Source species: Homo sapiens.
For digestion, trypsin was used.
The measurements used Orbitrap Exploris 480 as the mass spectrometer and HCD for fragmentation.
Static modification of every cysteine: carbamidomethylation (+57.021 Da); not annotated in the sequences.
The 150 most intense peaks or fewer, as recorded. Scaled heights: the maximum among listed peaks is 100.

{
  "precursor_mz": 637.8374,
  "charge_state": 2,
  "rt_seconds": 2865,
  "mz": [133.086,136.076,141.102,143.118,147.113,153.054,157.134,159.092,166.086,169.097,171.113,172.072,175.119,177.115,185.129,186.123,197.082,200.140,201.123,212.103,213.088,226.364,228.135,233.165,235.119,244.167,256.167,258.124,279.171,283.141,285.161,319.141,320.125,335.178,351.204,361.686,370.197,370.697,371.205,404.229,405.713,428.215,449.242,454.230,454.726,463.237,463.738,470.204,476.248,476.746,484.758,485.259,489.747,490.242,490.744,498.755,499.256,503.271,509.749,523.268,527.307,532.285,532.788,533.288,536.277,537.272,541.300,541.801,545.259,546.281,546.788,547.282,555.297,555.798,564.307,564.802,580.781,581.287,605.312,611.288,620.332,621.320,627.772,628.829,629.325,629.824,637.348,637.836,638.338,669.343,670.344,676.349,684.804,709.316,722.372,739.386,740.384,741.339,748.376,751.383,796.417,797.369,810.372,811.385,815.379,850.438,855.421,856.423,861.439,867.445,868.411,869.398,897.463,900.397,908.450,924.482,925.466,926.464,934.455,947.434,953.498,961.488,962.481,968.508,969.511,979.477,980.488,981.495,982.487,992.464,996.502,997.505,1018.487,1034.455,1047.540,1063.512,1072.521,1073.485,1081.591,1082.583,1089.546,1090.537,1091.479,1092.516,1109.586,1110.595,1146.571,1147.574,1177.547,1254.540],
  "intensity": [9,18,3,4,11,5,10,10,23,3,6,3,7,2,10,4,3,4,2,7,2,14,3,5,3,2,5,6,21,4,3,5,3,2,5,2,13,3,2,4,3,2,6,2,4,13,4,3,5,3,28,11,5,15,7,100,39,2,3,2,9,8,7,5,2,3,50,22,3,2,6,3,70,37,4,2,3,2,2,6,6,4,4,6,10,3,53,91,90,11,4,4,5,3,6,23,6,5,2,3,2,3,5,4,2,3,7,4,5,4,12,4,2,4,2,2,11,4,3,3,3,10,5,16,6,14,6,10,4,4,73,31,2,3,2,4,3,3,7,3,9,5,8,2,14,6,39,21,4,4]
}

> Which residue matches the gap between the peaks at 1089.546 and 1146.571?
The peaks are 57.025 apart, matching glycine (G) with residue mass 57.021.

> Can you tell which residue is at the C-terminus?
Phenylalanine [F].

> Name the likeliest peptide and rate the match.
  KGQGRPDWAIF: very high, 99%

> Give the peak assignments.
157.134 [internal-AI-28] | 159.092 [imm(W)] | 166.086 [y1] | 169.097 [b2-17] | 185.129 [internal-AI] | 186.123 [b2] | 213.088 [internal-PD] | 258.124 [internal-WA] | 279.171 [y2] | 361.686 [b7-17^2] | 370.197 [b7^2] | 370.697 [b7^2 iso1] | 371.205 [b4] | 454.230 [b8-18^2] | 454.726 [b8-17^2] | 463.237 [b8^2] | 463.738 [b8^2 iso1] | 470.204 [internal-PDWA] | 489.747 [b9-18^2] | 490.242 [b9-17^2] | 490.744 [b9-17^2 iso1] | 498.755 [b9^2] | 499.256 [b9^2 iso1] | 527.307 [b5] | 536.277 [y9-18^2] | 546.788 [b10-17^2] | 555.297 [b10^2] | 555.798 [b10^2 iso1] | 628.829 [precursor-18^2] | 629.325 [precursor-17^2] | 629.824 [precursor-17^2 iso1] | 637.836 [precursor^2] | 638.338 [precursor^2 iso1] | 739.386 [b7] | 740.384 [b7 iso1] | 925.466 [b8] | 926.464 [b8 iso1] | 961.488 [y8] | 968.508 [a9] | 969.511 [a9 iso1] | 979.477 [b9-17] | 980.488 [b9-17 iso1] | 996.502 [b9] | 997.505 [b9 iso1] | 1072.521 [y9-17] | 1081.591 [a10] | 1089.546 [y9] | 1109.586 [b10] | 1110.595 [b10 iso1] | 1146.571 [y10] | 1147.574 [y10 iso1]

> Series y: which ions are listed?
y1, y2, y8, y9 and y10.

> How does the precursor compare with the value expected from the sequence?
From the calculated m/z, 637.8357, an error of +2.7 ppm follows.